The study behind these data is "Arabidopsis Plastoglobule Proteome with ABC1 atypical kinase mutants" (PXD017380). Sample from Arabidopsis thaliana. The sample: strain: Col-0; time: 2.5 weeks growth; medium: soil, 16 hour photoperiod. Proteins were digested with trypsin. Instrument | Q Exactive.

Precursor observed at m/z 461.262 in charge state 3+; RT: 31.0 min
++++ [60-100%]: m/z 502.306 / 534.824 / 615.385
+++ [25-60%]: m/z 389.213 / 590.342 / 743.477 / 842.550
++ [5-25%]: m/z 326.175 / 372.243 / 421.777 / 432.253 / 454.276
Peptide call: SPEPEVKILVDR - confident, 99%
Modified residues: none | Molecular formula: C61H104N16O20 | Cleavages seen: 7 of 11 | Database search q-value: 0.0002
Matched peaks: y9^2+ at 534.824, y5 at 615.385, y4 at 502.306, y10-18^2+ at 590.342, y6 at 743.477, y7 at 842.550, y3 at 389.213, y11^3+ at 432.253, y7^2+ at 421.777, y6^2+ at 372.243